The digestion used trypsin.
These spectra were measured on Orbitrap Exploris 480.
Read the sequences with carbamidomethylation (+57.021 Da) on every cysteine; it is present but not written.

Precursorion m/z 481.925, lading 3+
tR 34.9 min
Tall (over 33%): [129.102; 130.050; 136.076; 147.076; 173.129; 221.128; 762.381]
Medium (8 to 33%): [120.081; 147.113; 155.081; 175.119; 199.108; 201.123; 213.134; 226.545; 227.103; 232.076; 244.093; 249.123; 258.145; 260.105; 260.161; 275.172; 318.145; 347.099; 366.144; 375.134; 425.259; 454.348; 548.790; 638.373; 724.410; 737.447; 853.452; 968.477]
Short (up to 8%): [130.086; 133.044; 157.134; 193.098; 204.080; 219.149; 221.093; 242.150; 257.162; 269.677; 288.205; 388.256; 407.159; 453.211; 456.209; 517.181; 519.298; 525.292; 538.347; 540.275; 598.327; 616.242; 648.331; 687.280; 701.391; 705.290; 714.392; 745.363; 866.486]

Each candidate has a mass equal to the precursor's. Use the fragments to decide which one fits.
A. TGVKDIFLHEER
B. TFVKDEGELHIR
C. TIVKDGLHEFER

B (TFVKDEGELHIR). b and y ions matched to peaks: 2 for A, 12 for B and 1 for C.

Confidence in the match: almost certain, 99%
Peak labels: 175.119 (y1), 288.205 (y2), 425.259 (y3), 213.134 (y3++), 538.347 (y4), 269.677 (y4++), 724.410 (y6), 853.452 (y7), 968.477 (y8), 548.790 (y9++), 598.327 (y10++), 249.123 (b2), 540.275 (y9-NH3++), 221.128 (a2), 120.081 (F immonium)